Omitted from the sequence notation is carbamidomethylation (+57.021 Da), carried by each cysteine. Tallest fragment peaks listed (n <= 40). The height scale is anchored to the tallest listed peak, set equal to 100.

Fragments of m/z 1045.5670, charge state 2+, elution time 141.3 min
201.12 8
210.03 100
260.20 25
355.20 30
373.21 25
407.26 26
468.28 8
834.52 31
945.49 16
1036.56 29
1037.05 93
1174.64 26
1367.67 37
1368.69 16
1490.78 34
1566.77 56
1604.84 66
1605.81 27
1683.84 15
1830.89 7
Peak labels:
| m/z | ion |
|---|---|
| 260.20 | y2 +LK |
| 407.26 | y3 +F |
| 834.52 | y7 |
| 1174.64 | y10 +QPD |
| 1490.78 | y13 +STQ |
| 1604.84 | y14 +N |
| 945.49 | y17++ +ATL |
| 201.12 | b2 +SL |
| 373.21 | b4 +AT |
| 1683.84 | b16 |
| 355.20 | b4-H2O |
| 468.28 | b5-H2O |
| 1036.56 | parent-H2O++ |
| 1037.05 | parent-NH3++ |
Potential peptides:
1. SLATLNSTQQPDRTGLFLK 90%
Elemental formula: C91H152N26O30 | Intensity explained: 64% | Bond coverage: 8 of 18 | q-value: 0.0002 | Source protein: Uroporphyrin-III C-methyltransferase (PP_0188, Q88RE3) | Position in protein: 194-212 | Order not fixed by the main ion series: S1-L2, A3-T4, S7-Q9, Q10-D12, R13-L16, L18-K19

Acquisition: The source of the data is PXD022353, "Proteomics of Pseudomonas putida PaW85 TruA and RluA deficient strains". This sample is of Pseudomonas putida KT2440 origin. The sample: strain: PaW85 (KT2440 isogenic); material: whole cells; genotype: wild type; medium: M9 glucose + casamino acids; time: mid-log phase. The sample was digested using trypsin. Source instrument: LTQ Orbitrap XL.